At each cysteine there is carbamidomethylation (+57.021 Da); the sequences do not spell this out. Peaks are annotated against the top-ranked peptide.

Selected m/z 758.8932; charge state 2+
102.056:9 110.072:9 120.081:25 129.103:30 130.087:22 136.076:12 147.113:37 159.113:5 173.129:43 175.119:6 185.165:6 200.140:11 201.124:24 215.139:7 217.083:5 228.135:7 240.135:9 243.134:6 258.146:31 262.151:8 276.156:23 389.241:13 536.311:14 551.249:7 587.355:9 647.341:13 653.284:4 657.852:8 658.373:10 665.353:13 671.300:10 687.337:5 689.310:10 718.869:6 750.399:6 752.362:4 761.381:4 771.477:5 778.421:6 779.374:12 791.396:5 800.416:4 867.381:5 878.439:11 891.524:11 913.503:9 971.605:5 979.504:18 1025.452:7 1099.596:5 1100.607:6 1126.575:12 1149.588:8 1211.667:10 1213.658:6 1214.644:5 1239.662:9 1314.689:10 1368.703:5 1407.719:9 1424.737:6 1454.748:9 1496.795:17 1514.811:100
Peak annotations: no ion series assigned
Candidate: unidentified

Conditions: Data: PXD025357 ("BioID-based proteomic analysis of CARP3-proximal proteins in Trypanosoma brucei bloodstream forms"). Taxonomy: Trypanosoma brucei. Sample conditions: material: cells; time: bloodstream form. The enzyme used for digestion was trypsin. Recorded on Q Exactive. The software merged each recognised isotope cluster into one peak at charge 1.